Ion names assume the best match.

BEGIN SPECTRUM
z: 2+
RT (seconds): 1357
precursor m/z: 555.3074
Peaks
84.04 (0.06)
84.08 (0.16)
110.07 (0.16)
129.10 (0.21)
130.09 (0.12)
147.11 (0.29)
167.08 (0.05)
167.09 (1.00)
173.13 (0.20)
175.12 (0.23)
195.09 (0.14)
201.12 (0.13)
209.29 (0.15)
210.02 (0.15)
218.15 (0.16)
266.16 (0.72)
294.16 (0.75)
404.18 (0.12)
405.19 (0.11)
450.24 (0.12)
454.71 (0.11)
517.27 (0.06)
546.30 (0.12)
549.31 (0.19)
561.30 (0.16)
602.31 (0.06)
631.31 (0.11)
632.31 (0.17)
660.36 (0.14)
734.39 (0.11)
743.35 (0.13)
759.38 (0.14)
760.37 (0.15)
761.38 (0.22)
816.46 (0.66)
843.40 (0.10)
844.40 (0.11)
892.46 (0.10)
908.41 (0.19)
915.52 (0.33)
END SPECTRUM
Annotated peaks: 147.11 y1 +K | 218.15 y2 +A | 561.30 y6 | 660.36 y7 +V | 816.46 y9 +GV | 915.52 y10 +V | 294.16 b2 +H(+57.02)V | 450.24 b4 +GV | 549.31 b5 +V | 734.39 b7 +GQ | 892.46 b9 +GT | 129.10 y1-H2O | 130.09 y1-NH3 | 201.12 y2-NH3 | 167.09 a1 | 266.16 a2 | 546.30 precursor-H2O 2+ | 84.04 immonium Q-NH3 | 84.08 immonium K-NH3 | 110.07 immonium H
Suggested sequence: H(+57.02)VGVVGQGTAK [tentative]; (+57.02)-HVGVVGQGTAK [doubtful]
From protein: Uncharacterized protein (RAM_45390, A0A9R0P731) | Protein's organism: Amycolatopsis mediterranei | Precursor neutral mass: 1108.600 Da

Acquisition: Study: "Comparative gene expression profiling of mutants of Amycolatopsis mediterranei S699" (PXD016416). The origin of the sample is Amycolatopsis mediterranei S699. Peptides were generated by digestion with trypsin. Instrument of acquisition: Q Exactive.